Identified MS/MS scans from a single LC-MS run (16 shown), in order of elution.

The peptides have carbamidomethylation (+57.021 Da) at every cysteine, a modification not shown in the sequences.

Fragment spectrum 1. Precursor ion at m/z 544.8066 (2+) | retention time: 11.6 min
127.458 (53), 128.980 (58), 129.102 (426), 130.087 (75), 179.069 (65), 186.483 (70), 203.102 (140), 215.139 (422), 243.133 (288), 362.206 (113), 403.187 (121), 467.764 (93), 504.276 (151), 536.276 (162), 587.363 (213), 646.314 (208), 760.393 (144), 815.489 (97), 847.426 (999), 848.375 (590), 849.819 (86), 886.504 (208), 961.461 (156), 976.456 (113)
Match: TTAEVINGRK [0.90]
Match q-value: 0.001
Measured neutral mass: 1087.599 Da
Residues whose order the peaks leave open: I6-K10
Annotation:
- 129.102: y1-H2O
- 587.363: y5
- 886.504: y8
- 203.102: b2
- 403.187: b4
- 815.489: y7
- 130.087: y1-NH3

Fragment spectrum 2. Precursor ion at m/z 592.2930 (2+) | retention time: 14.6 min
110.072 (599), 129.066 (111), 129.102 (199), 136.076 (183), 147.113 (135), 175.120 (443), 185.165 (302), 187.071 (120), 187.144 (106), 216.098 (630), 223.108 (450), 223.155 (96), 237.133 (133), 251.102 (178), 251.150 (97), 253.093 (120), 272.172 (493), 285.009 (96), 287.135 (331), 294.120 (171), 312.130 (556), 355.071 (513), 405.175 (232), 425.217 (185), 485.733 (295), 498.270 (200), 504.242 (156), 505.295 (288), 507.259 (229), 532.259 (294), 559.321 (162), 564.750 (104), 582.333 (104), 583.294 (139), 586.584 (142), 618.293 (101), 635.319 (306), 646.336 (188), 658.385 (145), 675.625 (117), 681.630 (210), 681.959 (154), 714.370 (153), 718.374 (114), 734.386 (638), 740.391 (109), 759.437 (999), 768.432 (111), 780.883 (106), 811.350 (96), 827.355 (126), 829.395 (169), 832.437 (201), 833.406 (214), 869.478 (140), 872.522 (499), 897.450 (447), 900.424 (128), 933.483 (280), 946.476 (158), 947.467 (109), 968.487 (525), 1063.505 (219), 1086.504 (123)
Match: TNAYVQCVTK [0.99]
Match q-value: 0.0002
Measured neutral mass: 1182.571 Da
Residues whose order the peaks leave open: T1-N2, C7-T9
Annotation:
- 734.386: y6
- 216.098: b2
- 968.487: y8
- 897.450: y7
- 287.135: b3
- 635.319: y5
- 507.259: y4
- 129.102: y1-H2O
- 136.076: immonium Y
- 147.113: y1
- 618.293: y5-NH3
Probable co-eluting peptide: SSHITVVVADR/2 at m/z 592.33, with y1 175.120, b3 312.130, b4 425.217, y5 559.321, y6 658.385, y7 759.437, y8 872.522

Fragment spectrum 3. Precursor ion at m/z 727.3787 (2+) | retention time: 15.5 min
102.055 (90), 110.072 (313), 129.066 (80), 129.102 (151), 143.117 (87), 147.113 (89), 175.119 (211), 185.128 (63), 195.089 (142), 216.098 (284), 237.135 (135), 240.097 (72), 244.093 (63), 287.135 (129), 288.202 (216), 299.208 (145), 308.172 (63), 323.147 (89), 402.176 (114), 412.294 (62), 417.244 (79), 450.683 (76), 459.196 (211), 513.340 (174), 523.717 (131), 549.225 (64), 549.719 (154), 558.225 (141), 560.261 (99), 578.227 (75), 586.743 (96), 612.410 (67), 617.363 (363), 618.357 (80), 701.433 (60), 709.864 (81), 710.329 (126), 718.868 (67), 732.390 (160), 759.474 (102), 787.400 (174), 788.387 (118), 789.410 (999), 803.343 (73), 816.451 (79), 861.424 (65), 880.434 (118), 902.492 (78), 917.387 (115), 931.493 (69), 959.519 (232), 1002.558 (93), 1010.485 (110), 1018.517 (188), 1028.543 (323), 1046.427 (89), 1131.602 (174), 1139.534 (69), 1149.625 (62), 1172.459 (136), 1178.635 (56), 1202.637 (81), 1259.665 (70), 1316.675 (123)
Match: HGQISDDNITVVR [0.90]
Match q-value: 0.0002
Measured neutral mass: 1452.743 Da
Residues whose order the peaks leave open: N8-V12
Annotation:
- 110.072: immonium H
- 175.119: y1
- 1018.517: y9
- 1131.602: y10
- 195.089: b2
- 1316.675: y12
- 323.147: b3
- 816.451: y7
- 1259.665: y11
- 931.493: y8
- 718.868: precursor-NH3(2+)
- 701.433: y6

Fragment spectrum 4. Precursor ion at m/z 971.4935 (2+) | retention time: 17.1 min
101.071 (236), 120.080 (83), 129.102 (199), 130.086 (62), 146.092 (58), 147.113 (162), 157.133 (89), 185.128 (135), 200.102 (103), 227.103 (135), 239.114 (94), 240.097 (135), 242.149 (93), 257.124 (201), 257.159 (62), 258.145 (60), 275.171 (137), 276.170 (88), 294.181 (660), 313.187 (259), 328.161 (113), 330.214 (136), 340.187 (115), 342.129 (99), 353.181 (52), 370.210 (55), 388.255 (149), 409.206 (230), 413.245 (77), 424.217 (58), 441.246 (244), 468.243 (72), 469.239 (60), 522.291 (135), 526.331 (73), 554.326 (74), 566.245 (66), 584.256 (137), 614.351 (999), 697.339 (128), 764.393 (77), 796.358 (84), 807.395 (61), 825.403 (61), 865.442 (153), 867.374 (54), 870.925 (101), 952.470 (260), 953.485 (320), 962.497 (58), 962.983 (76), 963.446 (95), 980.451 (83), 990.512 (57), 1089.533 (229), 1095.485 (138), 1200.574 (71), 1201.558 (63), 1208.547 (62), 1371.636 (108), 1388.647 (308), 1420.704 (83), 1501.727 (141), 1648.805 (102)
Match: LAQQLGNQHSTNQLDFK [0.99]
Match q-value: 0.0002
Measured neutral mass: 1940.972 Da
Residues whose order the peaks leave open: L1-A2, G6-Q8, N12-Q13
Annotation:
- 294.181: y2
- 1388.647: y12
- 952.470: y8
- 313.187: b3
- 441.246: b4
- 101.071: immonium Q
- 409.206: y3
- 1089.533: y9
- 257.124: int. QQ
- 129.102: y1-H2O
- 147.113: y1
- 865.442: y7
- 1501.727: y13
- 522.291: y4
- 185.128: b2
- 328.161: int. AQQ
- 1371.636: y12-NH3
- 200.102: int. AQ
- 1648.805: b15
- 870.925: y15-NH3(2+)
- 242.149: int. QL
- 157.133: a2
- 276.170: y2-H2O
- 1420.704: b13
- 120.080: immonium F
- 764.393: y6
- 962.983: precursor-NH3(2+)
- 554.326: b5
- 526.331: a5
- 1200.574: y10-NH3
- 130.086: y1-NH3
- 424.217: b4-NH3
- 990.512: b9
- 370.210: int. QQL

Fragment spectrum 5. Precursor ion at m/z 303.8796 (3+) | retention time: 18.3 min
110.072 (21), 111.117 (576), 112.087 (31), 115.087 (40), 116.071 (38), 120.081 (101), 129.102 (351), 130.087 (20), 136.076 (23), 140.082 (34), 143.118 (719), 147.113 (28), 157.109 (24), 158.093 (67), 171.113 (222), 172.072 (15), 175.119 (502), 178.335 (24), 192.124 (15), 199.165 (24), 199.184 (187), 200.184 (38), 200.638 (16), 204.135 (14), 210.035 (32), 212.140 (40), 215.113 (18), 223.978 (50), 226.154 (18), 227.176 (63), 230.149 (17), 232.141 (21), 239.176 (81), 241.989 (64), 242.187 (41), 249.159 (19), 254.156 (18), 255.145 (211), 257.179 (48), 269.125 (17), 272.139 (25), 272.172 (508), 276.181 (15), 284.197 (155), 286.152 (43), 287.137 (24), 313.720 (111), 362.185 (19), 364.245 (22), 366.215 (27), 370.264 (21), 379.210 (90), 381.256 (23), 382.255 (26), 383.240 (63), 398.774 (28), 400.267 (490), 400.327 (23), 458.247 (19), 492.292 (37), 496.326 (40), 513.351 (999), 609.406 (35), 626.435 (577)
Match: LGLLLKPR [0.99]
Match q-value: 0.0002
Measured neutral mass: 908.617 Da
Residues whose order the peaks leave open: none
Annotation:
- 513.351: y4
- 143.118: a2
- 626.435: y5
- 272.172: y2
- 175.119: y1
- 400.267: y3
- 171.113: b2
- 255.145: y2-NH3
- 284.197: b3
- 313.720: y5(2+)
- 158.093: y1-NH3
- 383.240: y3-NH3
- 227.176: int. LL
- 257.179: y4(2+)
- 242.187: int. LK
- 496.326: y4-NH3
- 609.406: y5-NH3
- 112.087: immonium R-NH3
- 398.774: y7(2+)
- 382.255: y3-H2O
- 157.109: y1-H2O
- 370.264: y6(2+)
- 226.154: int. KP
- 200.638: y3(2+)
- 192.124: y3-NH3(2+)

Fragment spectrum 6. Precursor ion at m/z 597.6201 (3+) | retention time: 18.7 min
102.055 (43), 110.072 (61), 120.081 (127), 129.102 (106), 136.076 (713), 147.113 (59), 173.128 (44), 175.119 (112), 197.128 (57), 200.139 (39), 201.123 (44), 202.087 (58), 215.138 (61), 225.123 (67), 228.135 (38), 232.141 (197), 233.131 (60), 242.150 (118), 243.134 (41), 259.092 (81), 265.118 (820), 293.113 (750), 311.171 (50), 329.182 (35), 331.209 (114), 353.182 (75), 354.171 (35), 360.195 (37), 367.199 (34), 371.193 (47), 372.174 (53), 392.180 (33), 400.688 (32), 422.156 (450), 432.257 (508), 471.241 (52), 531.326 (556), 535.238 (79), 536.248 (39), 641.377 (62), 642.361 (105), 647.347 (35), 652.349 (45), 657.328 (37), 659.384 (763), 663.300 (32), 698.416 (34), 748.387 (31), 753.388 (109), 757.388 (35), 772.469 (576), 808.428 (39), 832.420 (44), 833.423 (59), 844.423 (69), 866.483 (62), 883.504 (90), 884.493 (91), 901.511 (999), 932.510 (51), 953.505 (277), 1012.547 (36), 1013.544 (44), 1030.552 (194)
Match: KAYHAGGDFSYNLGYK [0.90]
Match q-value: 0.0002
Measured neutral mass: 1789.838 Da
Residues whose order the peaks leave open: K1-A2, Y3-D8, Y11-L13, G14-Y15
Annotation:
- 136.076: immonium Y
- 120.081: immonium F
- 129.102: y1-H2O
- 844.423: y7
- 110.072: immonium H
- 147.113: y1
- 200.139: b2
- 757.388: y6
- 367.199: y3
- 400.688: b8(2+)
Probable co-eluting peptide: YEELQVTVGR/2 at m/z 597.31, with y1 175.119, y2 232.141, b2 293.113, y3 331.209, b3 422.156, y4 432.257, y5 531.326, b4 535.238, y6 659.384, b5 663.300, y7 772.469, y8 901.511, y9 1030.552

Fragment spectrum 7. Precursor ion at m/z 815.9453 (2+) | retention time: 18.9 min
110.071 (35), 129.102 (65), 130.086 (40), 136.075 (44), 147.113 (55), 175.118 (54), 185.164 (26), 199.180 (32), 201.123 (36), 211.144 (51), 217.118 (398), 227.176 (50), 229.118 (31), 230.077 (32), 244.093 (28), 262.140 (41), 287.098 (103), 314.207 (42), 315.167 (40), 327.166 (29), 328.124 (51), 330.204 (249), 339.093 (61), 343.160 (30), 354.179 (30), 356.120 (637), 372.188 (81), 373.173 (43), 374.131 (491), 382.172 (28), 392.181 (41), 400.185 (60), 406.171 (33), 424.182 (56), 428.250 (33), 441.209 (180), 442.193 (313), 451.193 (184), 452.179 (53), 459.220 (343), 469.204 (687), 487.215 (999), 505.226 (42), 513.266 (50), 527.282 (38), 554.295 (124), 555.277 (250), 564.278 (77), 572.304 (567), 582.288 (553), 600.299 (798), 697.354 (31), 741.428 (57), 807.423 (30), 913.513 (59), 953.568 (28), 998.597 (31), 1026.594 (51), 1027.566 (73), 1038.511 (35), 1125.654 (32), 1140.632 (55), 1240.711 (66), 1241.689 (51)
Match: LRVSVADTALVDQDK at M+1 [0.85]
Measured neutral mass: 1629.876 Da (M+1 peak)
Residues whose order the peaks leave open: L1-D7, T8-A9, D12-Q13
Annotation:
- 487.215: y4-H2O
- 372.188: y3-H2O
- 129.102: y1-H2O
- 913.513: b9
- 741.428: b7
- 147.113: y1
- 1026.594: b10
- 373.173: y3-NH3
- 505.226: y4
- 262.140: y2
- 130.086: y1-NH3
- 998.597: a10

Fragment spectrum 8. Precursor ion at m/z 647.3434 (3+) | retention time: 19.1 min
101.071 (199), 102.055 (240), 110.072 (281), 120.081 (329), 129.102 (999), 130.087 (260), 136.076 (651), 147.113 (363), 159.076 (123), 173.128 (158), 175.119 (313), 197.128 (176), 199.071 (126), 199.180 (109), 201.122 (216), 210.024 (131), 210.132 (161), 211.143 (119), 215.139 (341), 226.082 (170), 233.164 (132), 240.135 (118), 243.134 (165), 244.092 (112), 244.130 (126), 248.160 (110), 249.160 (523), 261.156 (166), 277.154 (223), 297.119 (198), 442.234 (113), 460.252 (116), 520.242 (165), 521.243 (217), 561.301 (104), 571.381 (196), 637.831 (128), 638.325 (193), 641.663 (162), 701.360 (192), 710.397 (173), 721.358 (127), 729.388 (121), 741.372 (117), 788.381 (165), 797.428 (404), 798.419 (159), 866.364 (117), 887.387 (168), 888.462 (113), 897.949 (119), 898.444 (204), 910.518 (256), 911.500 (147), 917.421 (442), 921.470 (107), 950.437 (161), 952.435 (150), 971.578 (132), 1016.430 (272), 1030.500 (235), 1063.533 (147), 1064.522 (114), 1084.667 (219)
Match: KQELSSDEILSHIQANK [0.99]
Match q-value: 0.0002
Measured neutral mass: 1939.008 Da
Residues whose order the peaks leave open: K1-D7, H12-I13, Q14-A15
Annotation:
- 129.102: y1-H2O
- 917.421: b8
- 797.428: y7
- 147.113: y1
- 110.072: immonium H
- 130.087: y1-NH3
- 910.518: y8
- 102.055: immonium E
- 1030.500: b9
- 898.444: y16-NH3(2+) 13C
- 101.071: immonium Q
- 710.397: y6
- 261.156: y2
- 788.381: b7
- 641.663: precursor-NH3(3+)
- 244.130: y2-NH3
- 897.949: y16-NH3(2+)
- 240.135: b2-NH3
- 460.252: y4

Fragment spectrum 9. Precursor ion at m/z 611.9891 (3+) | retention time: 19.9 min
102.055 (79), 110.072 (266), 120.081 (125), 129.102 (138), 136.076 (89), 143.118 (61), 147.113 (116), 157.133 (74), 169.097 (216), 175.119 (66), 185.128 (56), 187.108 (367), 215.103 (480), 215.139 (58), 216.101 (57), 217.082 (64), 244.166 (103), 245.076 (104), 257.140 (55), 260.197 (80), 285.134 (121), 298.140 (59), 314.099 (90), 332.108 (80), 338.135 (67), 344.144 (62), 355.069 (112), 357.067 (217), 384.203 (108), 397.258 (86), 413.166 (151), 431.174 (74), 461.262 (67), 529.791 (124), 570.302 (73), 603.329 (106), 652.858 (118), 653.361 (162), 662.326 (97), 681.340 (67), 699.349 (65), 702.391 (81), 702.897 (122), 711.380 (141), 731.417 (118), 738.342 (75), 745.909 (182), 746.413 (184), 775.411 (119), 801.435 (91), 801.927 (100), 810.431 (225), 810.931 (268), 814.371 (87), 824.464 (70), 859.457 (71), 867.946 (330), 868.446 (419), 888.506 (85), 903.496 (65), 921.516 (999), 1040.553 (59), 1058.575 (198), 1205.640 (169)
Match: VDESVVFHPLGQEHIK [0.99]
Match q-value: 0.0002
Measured neutral mass: 1832.945 Da
Residues whose order the peaks leave open: G11-E13
Annotation:
- 921.516: y8
- 215.103: b2
- 868.446: y15(2+) 13C
- 187.108: a2
- 867.946: y15(2+)
- 810.931: y14(2+) 13C
- 110.072: immonium H
- 810.431: y14(2+)
- 1058.575: y9
- 746.413: y13(2+) 13C
- 745.909: y13(2+)
- 1205.640: y10
- 653.361: y11(2+) 13C
- 413.166: b4-H2O
- 711.380: y6
- 129.102: y1-H2O
- 120.081: immonium F
- 529.791: y9(2+)
- 702.897: y12(2+) 13C
- 285.134: int. FH
- 652.858: y11(2+)
- 147.113: y1
- 384.203: int. VFH
- 603.329: y10(2+)
- 245.076: int. DE
- 801.927: y14-NH3(2+)
- 662.326: int. PLGQEH
- 801.435: y14-H2O(2+)
- 314.099: int. DES-H2O
- 397.258: y3
- 702.391: y12(2+)
- 260.197: y2
- 332.108: int. DES
- 102.055: immonium E
- 431.174: b4
- 824.464: y7
- 461.262: y8(2+)
- 903.496: y8-H2O
- 217.082: int. ES
- 344.144: b3
- 1040.553: y9-H2O
- 257.140: int. FH-CO

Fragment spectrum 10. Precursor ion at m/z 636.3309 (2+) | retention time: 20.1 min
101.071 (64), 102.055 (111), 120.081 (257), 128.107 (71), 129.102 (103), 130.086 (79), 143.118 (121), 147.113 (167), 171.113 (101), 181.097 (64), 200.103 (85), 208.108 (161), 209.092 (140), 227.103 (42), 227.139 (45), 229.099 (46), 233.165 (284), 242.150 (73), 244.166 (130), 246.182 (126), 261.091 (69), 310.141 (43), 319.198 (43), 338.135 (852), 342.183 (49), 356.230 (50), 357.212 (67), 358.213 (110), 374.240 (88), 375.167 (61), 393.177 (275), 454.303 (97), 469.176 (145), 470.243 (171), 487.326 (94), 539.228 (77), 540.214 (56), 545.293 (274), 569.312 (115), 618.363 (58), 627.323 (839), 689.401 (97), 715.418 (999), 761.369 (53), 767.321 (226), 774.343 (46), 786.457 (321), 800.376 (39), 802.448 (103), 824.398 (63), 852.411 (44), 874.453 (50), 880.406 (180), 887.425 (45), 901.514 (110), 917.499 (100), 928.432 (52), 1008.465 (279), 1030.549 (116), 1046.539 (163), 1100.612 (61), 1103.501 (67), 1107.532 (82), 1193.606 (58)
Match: QPEMAPMLQVK [0.99]
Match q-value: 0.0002
Measured neutral mass: 1270.647 Da
Residues whose order the peaks leave open: Q1-P2
Annotation:
- 715.418: y6
- 338.135: b3-NH3
- 627.323: precursor-H2O(2+)
- 786.457: y7
- 1008.465: b9-H2O
- 767.321: b7-H2O
- 880.406: b8-H2O
- 470.243: int. PMLQ
- 147.113: y1
- 1046.539: y9
- 208.108: b2-H2O
- 469.176: b4-NH3
- 209.092: b2-NH3
- 246.182: y2
- 569.312: int. PMLQV
- 102.055: immonium E
- 358.213: y6(2+)
- 129.102: y1-H2O
- 917.499: y8
- 487.326: y4
- 374.240: y3
- 1107.532: b10-H2O
- 130.086: y1-NH3
- 539.228: b5-H2O
- 261.091: int. EM
- 357.212: y3-NH3
- 101.071: a1
- 618.363: y5
- 540.214: b5-NH3
- 356.230: y3-H2O
- 342.183: int. PML
- 229.099: int. PM
- 227.103: int. PE
Probable co-eluting peptide: AVAQVNSFPLPK/2 at m/z 635.86, with b2 171.113, b3 242.150, y2 244.166, y4 454.303, y7 802.448, y8 901.514, y10 1100.612

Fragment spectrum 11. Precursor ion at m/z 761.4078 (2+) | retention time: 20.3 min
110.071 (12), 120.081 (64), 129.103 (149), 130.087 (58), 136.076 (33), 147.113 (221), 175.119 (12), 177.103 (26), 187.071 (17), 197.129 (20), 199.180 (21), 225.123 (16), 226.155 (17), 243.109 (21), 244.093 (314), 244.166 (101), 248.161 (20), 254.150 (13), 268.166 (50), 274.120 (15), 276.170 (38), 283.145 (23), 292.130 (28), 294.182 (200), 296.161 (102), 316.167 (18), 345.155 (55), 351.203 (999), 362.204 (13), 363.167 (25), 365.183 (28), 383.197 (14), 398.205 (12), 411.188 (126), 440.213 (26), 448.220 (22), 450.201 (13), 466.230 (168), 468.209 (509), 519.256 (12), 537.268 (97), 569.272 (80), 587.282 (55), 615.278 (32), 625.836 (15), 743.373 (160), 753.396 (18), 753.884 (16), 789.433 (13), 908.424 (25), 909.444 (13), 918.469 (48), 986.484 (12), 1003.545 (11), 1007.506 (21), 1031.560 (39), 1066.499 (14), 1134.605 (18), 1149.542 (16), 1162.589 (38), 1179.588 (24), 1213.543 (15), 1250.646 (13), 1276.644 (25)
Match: LLRDYQELMNVK [0.85]
Measured neutral mass: 1520.801 Da
Residues whose order the peaks leave open: L1-Q6
Annotation:
- 147.113: y1
- 129.103: y1-H2O
- 130.087: y1-NH3
- 918.469: b7
- 1031.560: b8
- 1162.589: b9
- 136.076: immonium Y
- 1276.644: b10
- 199.180: a2
- 1007.506: y8-NH3
- 1134.605: a9
- 789.433: b6

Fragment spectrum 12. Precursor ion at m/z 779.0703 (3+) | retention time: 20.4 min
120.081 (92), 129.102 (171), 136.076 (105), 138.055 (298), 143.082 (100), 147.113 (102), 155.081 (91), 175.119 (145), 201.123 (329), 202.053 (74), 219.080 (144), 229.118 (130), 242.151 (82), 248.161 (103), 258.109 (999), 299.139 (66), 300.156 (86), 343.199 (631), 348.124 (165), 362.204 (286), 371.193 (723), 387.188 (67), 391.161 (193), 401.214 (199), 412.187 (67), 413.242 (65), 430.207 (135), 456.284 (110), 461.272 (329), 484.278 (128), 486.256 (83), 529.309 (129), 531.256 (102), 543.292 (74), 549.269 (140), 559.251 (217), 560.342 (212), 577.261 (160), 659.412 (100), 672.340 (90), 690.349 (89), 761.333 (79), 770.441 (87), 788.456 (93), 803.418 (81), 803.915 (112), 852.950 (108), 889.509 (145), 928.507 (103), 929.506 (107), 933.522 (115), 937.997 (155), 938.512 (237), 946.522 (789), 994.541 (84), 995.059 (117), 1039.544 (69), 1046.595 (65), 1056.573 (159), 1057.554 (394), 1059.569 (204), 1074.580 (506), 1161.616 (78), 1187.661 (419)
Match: AM(ox)ELGLVNSDKDIYQLKPER [0.90]
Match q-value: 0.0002
Measured neutral mass: 2334.189 Da
Residues whose order the peaks leave open: A1-M2, G5-L6, N8-K11, Q15-L16, P18-E19
Annotation:
- 401.214: y3
- 348.124: b3
- 937.997: y16(2+)
- 175.119: y1
- 219.080: b2
- 529.309: y4
- 933.522: y7
- 803.915: y13(2+) 13C
- 852.950: y14(2+)
- 929.506: y16-NH3(2+)
- 136.076: immonium Y
- 155.081: b2-CH4SO
- 770.441: y6
- 994.541: y17(2+)
- 803.418: y13(2+)
- 1161.616: y9
- 1046.595: y8
Probable co-eluting peptide: AADIIQGTEVVVNTK/2 at m/z 779.43, with b2 143.082, y1 147.113, y2 248.161, b3 258.109, y3 362.204, b4 371.193, y4 461.272, b5 484.278, y5 560.342, y6 659.412, y7 788.456, y9 946.522, y10 1074.580, y11 1187.661

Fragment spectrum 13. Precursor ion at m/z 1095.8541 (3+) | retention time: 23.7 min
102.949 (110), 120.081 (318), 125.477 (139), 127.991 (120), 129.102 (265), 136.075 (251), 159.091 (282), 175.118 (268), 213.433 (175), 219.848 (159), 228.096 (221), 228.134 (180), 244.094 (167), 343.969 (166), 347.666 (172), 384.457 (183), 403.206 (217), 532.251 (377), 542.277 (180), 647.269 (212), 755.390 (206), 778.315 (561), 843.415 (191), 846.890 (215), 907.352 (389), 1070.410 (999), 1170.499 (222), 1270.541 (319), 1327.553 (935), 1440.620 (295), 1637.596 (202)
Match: GTSLLNVDKADGWAVGFNLGTVYEMDENNR [0.90]
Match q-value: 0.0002
Measured neutral mass: 3284.540 Da
Residues whose order the peaks leave open: G1-N18, T21-V22
Annotation:
- 1070.410: y8
- 1327.553: y11
- 778.315: y6
- 907.352: y7
- 532.251: y4
- 1270.541: y10
- 120.081: immonium F
- 1440.620: y12
- 159.091: immonium W
- 175.118: y1
- 136.075: immonium Y
- 1170.499: y21-H2O(2+)
- 228.096: b3-H2O
- 403.206: y3
- 647.269: y5
- 755.390: b15-H2O(2+)
- 228.134: int. LN
- 244.094: int. EN

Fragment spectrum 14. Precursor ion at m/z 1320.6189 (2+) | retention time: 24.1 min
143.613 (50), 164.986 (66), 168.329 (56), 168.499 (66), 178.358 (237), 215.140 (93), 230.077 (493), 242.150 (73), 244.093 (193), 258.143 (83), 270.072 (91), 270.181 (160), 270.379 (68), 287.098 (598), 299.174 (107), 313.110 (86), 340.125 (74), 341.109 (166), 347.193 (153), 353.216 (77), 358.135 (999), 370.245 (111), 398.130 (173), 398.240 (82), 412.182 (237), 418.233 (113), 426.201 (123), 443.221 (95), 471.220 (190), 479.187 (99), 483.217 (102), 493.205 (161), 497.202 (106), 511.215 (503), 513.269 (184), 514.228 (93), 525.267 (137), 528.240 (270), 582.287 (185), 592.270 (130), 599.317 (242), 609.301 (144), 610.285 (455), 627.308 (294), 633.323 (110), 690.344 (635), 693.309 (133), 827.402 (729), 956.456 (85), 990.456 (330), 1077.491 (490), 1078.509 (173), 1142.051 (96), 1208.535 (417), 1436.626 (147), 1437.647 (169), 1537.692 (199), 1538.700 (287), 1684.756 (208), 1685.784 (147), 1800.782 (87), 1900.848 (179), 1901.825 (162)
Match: NDGALGVITDFTDIMSYHGNTAAEK [0.99]
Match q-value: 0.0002
Measured neutral mass: 2639.223 Da
Residues whose order the peaks leave open: N1-D2, T9-D10, T12-I14, N20-T21, A23-K25
Annotation:
- 358.135: b4
- 827.402: y8
- 690.344: y7
- 287.098: b3
- 511.215: b6-NH3
- 230.077: b2
- 1077.491: y10
- 610.285: b7-NH3
- 1208.535: y11
- 990.456: y9
- 627.308: b7
- 1538.700: y14 13C
- 528.240: b6
- 599.317: a7
- 1684.756: y15
- 1537.692: y14
- 244.093: int. DGA
- 471.220: b5
- 1900.848: y17
- 341.109: b4-NH3
- 270.181: int. LGV
- 347.193: y3
- 609.301: b7-H2O
- 418.233: y4
- 633.323: y6
- 299.174: int. GALG
- 1142.051: y21(2+)
- 443.221: a5
- 215.140: int. IT
- 270.072: b3-NH3
- 956.456: b10
- 258.143: y2-H2O
- 340.125: b4-H2O
- 242.150: int. GAL

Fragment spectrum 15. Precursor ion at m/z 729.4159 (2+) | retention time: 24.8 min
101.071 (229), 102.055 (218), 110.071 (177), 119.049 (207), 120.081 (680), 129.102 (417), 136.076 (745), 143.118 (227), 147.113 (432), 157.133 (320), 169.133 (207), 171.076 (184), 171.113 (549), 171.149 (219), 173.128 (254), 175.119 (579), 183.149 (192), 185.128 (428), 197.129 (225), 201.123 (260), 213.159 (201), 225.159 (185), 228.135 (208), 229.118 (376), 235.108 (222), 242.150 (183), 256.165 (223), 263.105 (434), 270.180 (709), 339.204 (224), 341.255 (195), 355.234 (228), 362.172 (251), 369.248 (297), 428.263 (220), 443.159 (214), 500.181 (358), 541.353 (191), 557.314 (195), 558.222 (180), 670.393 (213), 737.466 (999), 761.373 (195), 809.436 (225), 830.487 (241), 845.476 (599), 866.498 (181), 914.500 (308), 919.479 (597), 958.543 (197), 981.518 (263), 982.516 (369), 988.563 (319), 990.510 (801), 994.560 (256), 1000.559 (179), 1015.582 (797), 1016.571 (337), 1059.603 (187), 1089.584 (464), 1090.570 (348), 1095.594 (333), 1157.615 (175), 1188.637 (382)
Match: IGVVVAGSADVETLK [0.90]
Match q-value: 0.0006
Measured neutral mass: 1456.817 Da
Residues whose order the peaks leave open: I1-G2, G7-L14
Annotation:
- 990.510: y10
- 270.180: b3
- 919.479: y9
- 171.113: b2
- 1089.584: y11
- 147.113: y1
- 129.102: y1-H2O
- 1188.637: y12
- 369.248: b4
- 355.234: int. GVVV
- 143.118: a2
- 256.165: int. GVV
- 102.055: immonium E
- 228.135: int. VAG
- 341.255: a4

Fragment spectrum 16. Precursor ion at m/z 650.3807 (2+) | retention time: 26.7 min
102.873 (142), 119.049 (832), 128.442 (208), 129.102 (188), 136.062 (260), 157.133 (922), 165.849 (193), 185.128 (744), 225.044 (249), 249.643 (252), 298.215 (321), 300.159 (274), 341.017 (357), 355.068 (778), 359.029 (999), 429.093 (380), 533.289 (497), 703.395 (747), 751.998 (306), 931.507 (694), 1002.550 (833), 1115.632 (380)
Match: AILADLGIAESVK [0.90]
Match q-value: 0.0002
Measured neutral mass: 1298.747 Da
Residues whose order the peaks leave open: A1-I2, D5-L6, G7-I8, A9-K13
Annotation:
- 157.133: a2
- 1002.550: y10
- 703.395: y7
- 185.128: b2
- 931.507: y9
- 533.289: y5
- 1115.632: y11
- 298.215: b3
- 129.102: y1-H2O

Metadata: The sample was prepared from Vibrio cholerae O1 biovar El Tor str. N16961. The sample: strain: N16961; material: membrane fraction; fraction: gel band 10. Digestion was done with trypsin. The measurements were made on Orbitrap Fusion Lumos.